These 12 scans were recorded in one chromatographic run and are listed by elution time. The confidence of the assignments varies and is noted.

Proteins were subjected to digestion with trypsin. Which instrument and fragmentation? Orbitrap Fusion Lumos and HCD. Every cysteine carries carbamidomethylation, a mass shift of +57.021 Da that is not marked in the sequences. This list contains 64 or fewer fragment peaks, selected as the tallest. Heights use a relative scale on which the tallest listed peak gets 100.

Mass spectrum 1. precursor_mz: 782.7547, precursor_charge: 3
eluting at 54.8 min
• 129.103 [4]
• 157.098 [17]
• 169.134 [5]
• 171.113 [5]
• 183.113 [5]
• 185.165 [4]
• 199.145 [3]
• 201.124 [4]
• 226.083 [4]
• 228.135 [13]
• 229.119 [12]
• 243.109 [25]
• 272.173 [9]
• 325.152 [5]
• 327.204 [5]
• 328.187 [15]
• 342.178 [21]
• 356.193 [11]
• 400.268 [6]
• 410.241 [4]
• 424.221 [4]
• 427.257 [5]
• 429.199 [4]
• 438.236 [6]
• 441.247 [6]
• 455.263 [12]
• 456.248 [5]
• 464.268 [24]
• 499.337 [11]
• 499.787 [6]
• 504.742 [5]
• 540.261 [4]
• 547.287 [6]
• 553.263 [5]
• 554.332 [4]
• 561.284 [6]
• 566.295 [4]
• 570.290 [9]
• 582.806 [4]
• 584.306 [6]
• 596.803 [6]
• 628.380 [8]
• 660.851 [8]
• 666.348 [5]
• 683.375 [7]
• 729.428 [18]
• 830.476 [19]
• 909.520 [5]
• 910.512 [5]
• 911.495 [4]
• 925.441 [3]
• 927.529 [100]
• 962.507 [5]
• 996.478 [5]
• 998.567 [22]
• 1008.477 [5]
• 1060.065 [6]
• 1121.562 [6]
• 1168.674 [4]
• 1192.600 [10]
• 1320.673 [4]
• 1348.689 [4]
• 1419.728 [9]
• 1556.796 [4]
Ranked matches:
- VGAPVTHKGDESGLAPTTEVKPR, probability 99%
Mods: none; Molecular formula: C101H168N30O34; Backbone bonds with an ion: 13 of 22
Peak assignments: 927.529 (y(8)+), 464.268 (y(8)++), 998.567 (y(9)+), 830.476 (y(7)+), 729.428 (y(6)+), 157.098 (b(2)+), 228.135 (b(3)+), 455.263 (y(8)-H2O++), 229.119 (int. EV), 499.337 (y(4)+), 1419.728 (b(15)+), 272.173 (y(2)+), 628.380 (y(5)+), 1060.065 (y(20)++), 400.268 (y(3)+), 499.787 (y(9)++), 183.113 (int. VT-H2O), 171.113 (int. GL), 909.520 (y(8)-H2O+), 962.507 (b(10)+), 1556.796 (y(15)+), 1348.689 (b(14)+), 1168.674 (y(11)+), 201.124 (int. VT), 129.103 (a(2)+), 429.199 (int. PTTE)

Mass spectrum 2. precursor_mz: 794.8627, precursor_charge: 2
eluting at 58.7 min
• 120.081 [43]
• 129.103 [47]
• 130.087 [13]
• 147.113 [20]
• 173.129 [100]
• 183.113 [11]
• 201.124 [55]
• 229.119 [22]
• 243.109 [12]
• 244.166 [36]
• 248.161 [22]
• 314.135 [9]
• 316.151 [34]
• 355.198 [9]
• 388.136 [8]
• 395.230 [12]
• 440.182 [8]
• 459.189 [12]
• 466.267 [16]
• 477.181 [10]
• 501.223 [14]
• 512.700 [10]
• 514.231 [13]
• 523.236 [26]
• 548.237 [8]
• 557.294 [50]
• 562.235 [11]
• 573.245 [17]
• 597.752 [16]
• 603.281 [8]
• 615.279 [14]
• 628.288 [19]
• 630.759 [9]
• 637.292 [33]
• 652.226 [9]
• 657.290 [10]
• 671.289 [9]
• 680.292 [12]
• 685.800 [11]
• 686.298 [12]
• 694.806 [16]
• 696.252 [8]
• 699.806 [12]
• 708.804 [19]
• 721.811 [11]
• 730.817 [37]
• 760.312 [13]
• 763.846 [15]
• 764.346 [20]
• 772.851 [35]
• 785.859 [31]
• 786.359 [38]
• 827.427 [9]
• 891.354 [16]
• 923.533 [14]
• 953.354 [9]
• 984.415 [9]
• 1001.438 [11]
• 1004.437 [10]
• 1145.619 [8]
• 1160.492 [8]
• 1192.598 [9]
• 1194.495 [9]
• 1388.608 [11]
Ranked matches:
- TVDLDNEQAVAFTK, carrying a calcium ion in place of two protons (+37.947 Da) at an undetermined site, probability 90%
Peak assignments: 173.129 (a(2)+), 201.124 (b(2)+), 129.103 (y(1)-H2O+), 120.081 (immonium F), 786.359 (parent-H2O++ isotope), 316.151 (b(3)+), 637.292 (y(11)++), 785.859 (parent-H2O++), 523.236 (y(9)++), 248.161 (y(2)+), 229.119 (int. DL), 147.113 (y(1)+), 628.288 (y(11)-H2O++), 694.806 (y(12)++), 466.267 (y(4)+), 130.087 (y(1)-NH3+), 514.231 (y(9)-H2O++), 686.298 (y(12)-NH3++), 395.230 (y(3)+), 1388.608 (y(12)+), 183.113 (b(2)-H2O+), 685.800 (y(12)-H2O++), 1194.495 (b(11)+), 953.354 (b(8)+), 1160.492 (y(10)+)

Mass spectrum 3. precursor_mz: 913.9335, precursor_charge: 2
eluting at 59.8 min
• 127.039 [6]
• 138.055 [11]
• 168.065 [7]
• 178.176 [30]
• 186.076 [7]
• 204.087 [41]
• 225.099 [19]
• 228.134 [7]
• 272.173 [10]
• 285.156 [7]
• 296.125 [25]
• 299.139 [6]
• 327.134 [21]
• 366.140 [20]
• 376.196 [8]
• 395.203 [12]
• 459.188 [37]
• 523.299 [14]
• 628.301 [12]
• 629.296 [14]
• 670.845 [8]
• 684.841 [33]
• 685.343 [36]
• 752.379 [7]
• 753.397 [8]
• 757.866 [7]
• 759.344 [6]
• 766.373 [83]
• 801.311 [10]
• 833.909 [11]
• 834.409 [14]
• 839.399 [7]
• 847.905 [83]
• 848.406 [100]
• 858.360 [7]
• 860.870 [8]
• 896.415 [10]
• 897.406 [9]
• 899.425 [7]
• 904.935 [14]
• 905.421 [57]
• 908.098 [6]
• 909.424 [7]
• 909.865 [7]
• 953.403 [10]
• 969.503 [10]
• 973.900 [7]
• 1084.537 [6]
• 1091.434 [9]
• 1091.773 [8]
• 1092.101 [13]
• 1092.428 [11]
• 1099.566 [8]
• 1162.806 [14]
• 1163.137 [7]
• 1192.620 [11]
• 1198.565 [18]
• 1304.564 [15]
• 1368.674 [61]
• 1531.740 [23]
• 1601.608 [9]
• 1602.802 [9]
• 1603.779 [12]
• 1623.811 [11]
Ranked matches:
- SHGLKPMAFNDGIYYN, probability 99%
Mods: none; Molecular formula: C83H119N21O24S; Backbone bonds with an ion: 9 of 15
Peak assignments: 848.406 (b(15)++ isotope), 766.373 (b(14)++), 847.905 (b(15)++), 1368.674 (b(13)+), 905.421 (parent-NH3++), 459.188 (y(3)+), 685.343 (b(13)++ isotope), 684.841 (b(13)++), 296.125 (y(2)+), 1531.740 (b(14)+), 327.134 (int. YY), 225.099 (b(2)+), 1198.565 (b(11)+), 1304.564 (y(11)+), 904.935 (parent-H2O++), 523.299 (b(5)+), 629.296 (y(5)+), 628.301 (b(12)++), 395.203 (b(4)+), 969.503 (b(9)+), 757.866 (b(14)-NH3++), 839.399 (b(15)-NH3++), 858.360 (y(7)+), 299.139 (int. YY-CO)

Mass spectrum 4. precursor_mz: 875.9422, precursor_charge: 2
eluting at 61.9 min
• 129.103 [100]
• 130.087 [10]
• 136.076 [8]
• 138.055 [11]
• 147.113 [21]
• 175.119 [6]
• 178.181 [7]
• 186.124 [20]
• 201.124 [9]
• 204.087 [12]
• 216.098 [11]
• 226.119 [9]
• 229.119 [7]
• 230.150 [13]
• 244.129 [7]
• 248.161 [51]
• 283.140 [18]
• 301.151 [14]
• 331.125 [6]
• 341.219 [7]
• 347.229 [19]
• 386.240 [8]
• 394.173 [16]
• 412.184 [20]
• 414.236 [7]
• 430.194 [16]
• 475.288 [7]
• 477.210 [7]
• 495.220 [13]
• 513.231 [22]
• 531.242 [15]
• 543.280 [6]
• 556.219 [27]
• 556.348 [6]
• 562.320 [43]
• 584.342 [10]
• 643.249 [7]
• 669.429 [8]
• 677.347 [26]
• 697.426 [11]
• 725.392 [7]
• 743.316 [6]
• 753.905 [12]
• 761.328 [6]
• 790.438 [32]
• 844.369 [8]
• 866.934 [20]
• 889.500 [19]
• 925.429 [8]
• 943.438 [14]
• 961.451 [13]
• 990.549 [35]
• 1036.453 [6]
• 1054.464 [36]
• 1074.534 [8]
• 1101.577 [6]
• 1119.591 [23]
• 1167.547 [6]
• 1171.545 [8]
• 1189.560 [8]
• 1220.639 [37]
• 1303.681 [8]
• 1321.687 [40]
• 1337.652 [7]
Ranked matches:
- DKGIGLIPTVNSPGHMD, probability 90%
Mods: none; Molecular formula: C75H123N21O25S; Backbone bonds with an ion: 7 of 16
Peak assignments: 1054.464 (y(10)+), 556.219 (y(5)+), 866.934 (parent-H2O++), 283.140 (b(3)-H2O+), 301.151 (b(3)+), 697.426 (b(7)+), 584.342 (b(6)+), 226.119 (b(2)-H2O+), 386.240 (a(4)+), 669.429 (a(7)+), 414.236 (b(4)+), 643.249 (y(6)+), 244.129 (b(2)+), 1337.652 (y(13)+), 556.348 (a(6)+), 1167.547 (y(11)+), 1036.453 (y(10)-H2O+)

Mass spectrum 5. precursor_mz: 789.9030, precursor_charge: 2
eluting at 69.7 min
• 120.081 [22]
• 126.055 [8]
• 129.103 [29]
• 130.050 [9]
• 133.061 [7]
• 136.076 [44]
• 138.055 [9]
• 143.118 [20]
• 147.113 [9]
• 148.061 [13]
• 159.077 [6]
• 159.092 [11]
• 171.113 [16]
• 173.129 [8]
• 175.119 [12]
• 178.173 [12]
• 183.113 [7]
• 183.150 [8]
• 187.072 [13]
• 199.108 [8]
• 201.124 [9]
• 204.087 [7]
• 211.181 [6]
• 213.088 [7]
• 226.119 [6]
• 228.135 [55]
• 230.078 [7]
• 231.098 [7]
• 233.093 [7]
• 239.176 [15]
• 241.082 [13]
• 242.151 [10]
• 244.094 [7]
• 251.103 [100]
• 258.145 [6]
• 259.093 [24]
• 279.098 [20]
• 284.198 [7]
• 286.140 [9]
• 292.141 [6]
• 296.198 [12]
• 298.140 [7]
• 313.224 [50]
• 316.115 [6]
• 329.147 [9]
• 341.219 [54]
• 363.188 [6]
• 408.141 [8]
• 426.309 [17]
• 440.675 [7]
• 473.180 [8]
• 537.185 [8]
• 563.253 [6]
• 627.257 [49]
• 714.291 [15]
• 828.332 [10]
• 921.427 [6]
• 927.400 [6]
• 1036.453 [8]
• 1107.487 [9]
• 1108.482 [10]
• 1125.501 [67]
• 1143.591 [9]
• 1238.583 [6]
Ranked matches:
- GIGLIPTVNSPGHMDA, probability 99%
Mods: none; Molecular formula: C68H111N19O22S; Backbone bonds with an ion: 9 of 15
Peak assignments: 1125.501 (y(11)+), 228.135 (b(3)+), 341.219 (b(4)+), 313.224 (a(4)+), 627.257 (y(6)+), 143.118 (a(2)+), 171.113 (b(2)+), 714.291 (y(7)+), 187.072 (y(2)-H2O+), 828.332 (y(8)+), 1108.482 (y(11)-NH3+), 1107.487 (y(11)-H2O+), 473.180 (y(4)+), 284.198 (int. IGL), 1238.583 (y(12)+), 927.400 (y(9)+), 563.253 (y(11)++), 292.141 (int. PGH)

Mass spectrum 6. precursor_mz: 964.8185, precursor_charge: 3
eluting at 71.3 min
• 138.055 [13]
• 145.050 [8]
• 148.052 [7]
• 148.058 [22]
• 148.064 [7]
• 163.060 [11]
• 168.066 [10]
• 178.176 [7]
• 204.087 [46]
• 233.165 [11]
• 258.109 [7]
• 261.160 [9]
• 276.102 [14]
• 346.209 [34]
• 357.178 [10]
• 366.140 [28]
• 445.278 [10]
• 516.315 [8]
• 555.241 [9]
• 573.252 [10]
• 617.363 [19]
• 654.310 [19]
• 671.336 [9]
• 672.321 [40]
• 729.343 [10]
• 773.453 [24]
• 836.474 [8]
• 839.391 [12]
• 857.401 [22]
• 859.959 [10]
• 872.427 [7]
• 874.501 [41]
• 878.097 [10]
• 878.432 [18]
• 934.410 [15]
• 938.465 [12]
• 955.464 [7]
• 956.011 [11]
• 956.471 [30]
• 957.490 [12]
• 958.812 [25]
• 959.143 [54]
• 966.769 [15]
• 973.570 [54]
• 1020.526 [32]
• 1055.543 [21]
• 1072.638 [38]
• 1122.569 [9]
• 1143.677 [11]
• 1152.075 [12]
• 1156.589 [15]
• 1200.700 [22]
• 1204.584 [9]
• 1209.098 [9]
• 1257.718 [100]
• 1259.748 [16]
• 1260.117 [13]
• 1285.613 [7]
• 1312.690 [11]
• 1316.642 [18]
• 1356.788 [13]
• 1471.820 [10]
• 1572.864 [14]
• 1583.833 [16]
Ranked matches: no reliable match

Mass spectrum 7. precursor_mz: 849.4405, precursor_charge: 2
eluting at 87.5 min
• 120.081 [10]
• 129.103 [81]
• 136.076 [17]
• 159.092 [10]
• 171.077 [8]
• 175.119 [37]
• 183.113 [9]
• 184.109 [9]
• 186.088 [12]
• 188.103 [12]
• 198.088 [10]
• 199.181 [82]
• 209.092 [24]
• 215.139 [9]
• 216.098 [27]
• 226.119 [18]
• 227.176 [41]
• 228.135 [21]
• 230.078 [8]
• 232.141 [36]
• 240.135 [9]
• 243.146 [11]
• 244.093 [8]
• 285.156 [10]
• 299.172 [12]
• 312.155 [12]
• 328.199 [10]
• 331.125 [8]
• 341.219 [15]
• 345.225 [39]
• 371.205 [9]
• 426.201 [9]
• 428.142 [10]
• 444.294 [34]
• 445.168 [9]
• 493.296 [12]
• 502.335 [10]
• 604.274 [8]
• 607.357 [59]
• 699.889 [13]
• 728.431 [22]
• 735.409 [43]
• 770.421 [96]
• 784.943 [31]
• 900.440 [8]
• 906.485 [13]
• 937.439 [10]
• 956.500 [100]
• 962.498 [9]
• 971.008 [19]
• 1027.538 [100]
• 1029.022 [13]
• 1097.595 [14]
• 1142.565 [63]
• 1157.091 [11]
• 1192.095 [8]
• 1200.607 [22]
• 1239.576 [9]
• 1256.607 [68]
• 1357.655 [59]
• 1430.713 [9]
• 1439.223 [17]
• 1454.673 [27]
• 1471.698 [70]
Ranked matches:
- ILNTNDAWYYVLGR, probability 99%
Mods: none; Molecular formula: C79H116N20O22; Backbone bonds with an ion: 12 of 13
Peak assignments: 1027.538 (y(8)+), 956.500 (y(7)+), 770.421 (y(6)+), 199.181 (a(2)+), 1471.698 (y(12)+), 1256.607 (y(10)+), 1142.565 (y(9)+), 607.357 (y(5)+), 1357.655 (y(11)+), 227.176 (b(2)+), 345.225 (y(3)+), 175.119 (y(1)+), 232.141 (y(2)+), 444.294 (y(4)+), 1454.673 (y(12)-NH3+), 216.098 (int. NT), 228.135 (int. LN), 136.076 (immonium Y), 341.219 (b(3)+), 188.103 (int. NT-CO), 328.199 (y(3)-NH3+), 198.088 (int. NT-H2O), 159.092 (immonium W), 426.201 (int. YYV), 445.168 (int. NTND), 1239.576 (y(10)-NH3+), 230.078 (int. ND), 331.125 (int. TND)

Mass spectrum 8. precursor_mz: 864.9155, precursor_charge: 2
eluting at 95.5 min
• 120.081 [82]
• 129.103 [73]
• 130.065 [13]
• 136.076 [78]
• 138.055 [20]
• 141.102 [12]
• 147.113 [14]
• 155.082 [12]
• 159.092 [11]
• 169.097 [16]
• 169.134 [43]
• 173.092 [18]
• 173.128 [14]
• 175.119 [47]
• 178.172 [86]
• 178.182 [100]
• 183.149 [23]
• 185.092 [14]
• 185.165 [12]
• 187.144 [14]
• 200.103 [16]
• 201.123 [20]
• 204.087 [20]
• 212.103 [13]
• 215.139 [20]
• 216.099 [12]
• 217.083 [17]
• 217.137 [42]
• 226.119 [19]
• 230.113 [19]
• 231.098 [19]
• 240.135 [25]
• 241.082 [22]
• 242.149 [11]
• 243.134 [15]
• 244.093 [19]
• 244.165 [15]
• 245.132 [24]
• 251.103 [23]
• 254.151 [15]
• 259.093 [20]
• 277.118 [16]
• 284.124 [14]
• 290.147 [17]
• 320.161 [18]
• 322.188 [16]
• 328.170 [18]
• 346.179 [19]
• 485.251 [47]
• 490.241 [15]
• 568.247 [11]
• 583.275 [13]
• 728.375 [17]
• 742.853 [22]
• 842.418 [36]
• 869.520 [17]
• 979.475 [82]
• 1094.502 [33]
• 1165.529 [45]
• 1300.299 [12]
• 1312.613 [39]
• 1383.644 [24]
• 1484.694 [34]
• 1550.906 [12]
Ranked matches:
- LMTAFADHNKDYFR, probability 99%
Mods: none; Molecular formula: C78H113N21O22S; Backbone bonds with an ion: 11 of 13
Peak assignments: 979.475 (y(7)+), 120.081 (immonium F), 136.076 (immonium Y), 175.119 (y(1)+), 485.251 (y(3)+), 217.137 (a(2)+), 1312.613 (y(10)+), 842.418 (y(6)+), 1484.694 (y(12)+), 1094.502 (y(8)+), 245.132 (b(2)+), 1383.644 (y(11)+), 742.853 (y(12)++), 346.179 (b(3)+), 328.170 (b(3)-H2O+), 320.161 (int. TAF), 173.092 (int. TA), 728.375 (y(5)+), 322.188 (y(2)+), 490.241 (y(7)++), 583.275 (y(9)++), 155.082 (int. TA-H2O)

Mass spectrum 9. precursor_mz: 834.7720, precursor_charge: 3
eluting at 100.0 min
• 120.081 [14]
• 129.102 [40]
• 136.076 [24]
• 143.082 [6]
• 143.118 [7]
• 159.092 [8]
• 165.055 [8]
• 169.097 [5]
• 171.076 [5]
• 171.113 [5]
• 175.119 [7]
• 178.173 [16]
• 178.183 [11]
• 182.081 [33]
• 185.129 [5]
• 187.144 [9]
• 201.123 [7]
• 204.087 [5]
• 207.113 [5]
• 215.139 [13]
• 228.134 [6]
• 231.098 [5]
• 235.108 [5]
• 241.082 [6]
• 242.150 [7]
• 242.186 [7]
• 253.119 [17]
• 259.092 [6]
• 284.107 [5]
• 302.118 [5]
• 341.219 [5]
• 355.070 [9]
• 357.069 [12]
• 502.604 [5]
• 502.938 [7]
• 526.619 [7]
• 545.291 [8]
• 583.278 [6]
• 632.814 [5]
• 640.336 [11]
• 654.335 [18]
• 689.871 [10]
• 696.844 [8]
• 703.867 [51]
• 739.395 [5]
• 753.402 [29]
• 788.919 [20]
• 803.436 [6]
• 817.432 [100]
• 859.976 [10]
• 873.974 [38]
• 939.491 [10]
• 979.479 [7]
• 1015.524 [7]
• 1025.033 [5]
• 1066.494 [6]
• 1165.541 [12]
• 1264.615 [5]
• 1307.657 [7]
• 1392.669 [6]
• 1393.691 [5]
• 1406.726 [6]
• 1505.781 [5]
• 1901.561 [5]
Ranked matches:
- KLPETGTHDSAGLVVAGLMSTLAAY, probability 90%
Mods: none; Molecular formula: C110H180N28O36S; Backbone bonds with an ion: 11 of 24
Peak assignments: 817.432 (b(17)++), 703.867 (b(14)++), 873.974 (b(18)++), 182.081 (y(1)+), 753.402 (b(15)++), 136.076 (immonium Y), 788.919 (b(16)++), 654.335 (b(13)++), 253.119 (y(2)+), 215.139 (int. TL), 939.491 (b(19)++), 187.144 (int. TL-CO), 242.186 (b(2)+), 143.118 (int. GL-CO), 979.479 (b(9)+), 242.150 (int. AGL), 1307.657 (b(13)+), 1406.726 (b(14)+), 143.082 (int. AA), 228.134 (int. VAG), 171.113 (int. GL), 341.219 (int. AGLV), 235.108 (y(2)-H2O+), 185.129 (int. LA), 231.098 (int. ET)

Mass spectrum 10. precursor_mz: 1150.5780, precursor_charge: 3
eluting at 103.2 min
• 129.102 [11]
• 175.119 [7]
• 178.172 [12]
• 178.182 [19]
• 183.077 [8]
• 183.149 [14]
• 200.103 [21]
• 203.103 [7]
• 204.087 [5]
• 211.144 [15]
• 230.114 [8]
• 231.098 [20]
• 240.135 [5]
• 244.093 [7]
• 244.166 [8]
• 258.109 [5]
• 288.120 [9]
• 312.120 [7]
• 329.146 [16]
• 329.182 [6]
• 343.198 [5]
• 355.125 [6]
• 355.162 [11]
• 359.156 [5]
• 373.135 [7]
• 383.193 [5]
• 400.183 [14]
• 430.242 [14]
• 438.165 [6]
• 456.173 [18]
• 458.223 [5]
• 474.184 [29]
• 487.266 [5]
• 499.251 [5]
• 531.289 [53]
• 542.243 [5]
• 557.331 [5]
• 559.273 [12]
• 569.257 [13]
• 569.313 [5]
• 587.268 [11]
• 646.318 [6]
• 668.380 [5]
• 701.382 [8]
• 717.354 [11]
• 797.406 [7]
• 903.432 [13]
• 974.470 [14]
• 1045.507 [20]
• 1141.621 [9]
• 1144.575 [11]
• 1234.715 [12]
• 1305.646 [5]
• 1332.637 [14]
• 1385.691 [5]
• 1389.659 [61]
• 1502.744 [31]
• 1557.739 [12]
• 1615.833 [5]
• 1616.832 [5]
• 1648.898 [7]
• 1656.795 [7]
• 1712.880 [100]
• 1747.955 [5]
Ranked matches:
- AQEAVTQIVEVGTMVTHVGDENGQAAIAEEKPK, probability 60%
- none of these, probability 40%
Peak assignments: 200.103 (b(2)+), 329.146 (b(3)+), 400.183 (b(4)+), 1144.575 (parent-H2O+++), 129.102 (y(1)-H2O+), 1141.621 (y(11)+), 183.077 (b(2)-NH3+), 701.382 (y(6)+), 244.166 (y(2)+), 312.120 (b(3)-NH3+), 499.251 (b(5)+)

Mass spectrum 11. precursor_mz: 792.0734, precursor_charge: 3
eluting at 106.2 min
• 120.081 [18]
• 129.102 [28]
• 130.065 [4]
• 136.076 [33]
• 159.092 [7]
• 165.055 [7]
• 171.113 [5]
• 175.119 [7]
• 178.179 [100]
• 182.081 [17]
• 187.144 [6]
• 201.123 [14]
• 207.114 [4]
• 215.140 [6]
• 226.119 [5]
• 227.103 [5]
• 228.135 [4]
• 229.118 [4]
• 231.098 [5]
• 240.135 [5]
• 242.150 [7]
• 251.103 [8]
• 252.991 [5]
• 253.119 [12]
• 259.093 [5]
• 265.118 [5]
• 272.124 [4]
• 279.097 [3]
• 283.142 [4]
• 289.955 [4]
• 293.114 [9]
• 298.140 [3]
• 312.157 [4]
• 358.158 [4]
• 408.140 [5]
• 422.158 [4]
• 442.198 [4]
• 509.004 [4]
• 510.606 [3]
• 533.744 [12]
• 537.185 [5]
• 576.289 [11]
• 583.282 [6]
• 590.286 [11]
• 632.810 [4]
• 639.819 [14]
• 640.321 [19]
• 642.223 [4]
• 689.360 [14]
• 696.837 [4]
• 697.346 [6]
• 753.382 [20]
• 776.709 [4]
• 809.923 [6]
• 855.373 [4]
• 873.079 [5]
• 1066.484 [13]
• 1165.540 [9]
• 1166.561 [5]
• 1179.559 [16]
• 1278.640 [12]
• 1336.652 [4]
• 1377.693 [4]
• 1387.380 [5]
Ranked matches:
- LPETGTHDSAGLVVAGLMSTLAAY, probability 90%
Mods: none; Molecular formula: C104H168N26O35S; Backbone bonds with an ion: 8 of 23
Peak assignments: 136.076 (immonium Y), 753.382 (b(16)++), 640.321 (b(13)++ isotope), 182.081 (y(1)+), 1179.559 (b(12)+), 639.819 (b(13)++), 689.360 (b(14)++), 1066.484 (b(11)+), 253.119 (y(2)+), 533.744 (b(11)++), 1278.640 (b(13)+), 590.286 (b(12)++), 242.150 (int. AGL), 809.923 (b(17)++), 1377.693 (b(14)+), 228.135 (int. VAG)

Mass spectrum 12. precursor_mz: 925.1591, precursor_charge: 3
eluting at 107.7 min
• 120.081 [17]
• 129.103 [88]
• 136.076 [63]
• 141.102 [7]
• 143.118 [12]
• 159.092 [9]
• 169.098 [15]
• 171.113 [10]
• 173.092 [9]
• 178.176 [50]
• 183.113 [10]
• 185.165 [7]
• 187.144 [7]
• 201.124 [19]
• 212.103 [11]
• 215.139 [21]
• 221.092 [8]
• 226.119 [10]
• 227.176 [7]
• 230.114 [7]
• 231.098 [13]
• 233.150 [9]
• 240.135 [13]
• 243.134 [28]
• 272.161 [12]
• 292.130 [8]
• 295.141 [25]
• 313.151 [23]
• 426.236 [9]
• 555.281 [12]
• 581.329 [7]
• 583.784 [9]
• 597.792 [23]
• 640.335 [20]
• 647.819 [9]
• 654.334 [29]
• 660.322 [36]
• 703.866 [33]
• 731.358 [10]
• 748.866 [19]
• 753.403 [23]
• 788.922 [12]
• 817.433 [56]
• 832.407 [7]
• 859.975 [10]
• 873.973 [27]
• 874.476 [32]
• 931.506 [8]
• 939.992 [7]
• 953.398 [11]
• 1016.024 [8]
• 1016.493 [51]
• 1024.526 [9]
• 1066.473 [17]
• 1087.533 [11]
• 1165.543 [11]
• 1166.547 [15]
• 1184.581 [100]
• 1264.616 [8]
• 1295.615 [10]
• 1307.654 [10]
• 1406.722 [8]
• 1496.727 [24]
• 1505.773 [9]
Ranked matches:
- KLPETGTHDSAGLVVAGLMSTLAAYGLT, probability 90%
Mods: none; Molecular formula: C122H201N31O40S; Backbone bonds with an ion: 8 of 27
Peak assignments: 136.076 (immonium Y), 817.433 (b(17)++), 703.866 (b(14)++), 874.476 (b(18)++ isotope), 654.334 (b(13)++), 873.973 (b(18)++), 597.792 (b(12)++), 753.403 (b(15)++), 215.139 (y(2)-H2O+), 788.922 (b(16)++), 272.161 (y(3)-H2O+), 1307.654 (b(13)+), 1024.526 (b(21)-H2O++), 233.150 (y(2)+), 292.130 (int. AYG), 1406.722 (b(14)+)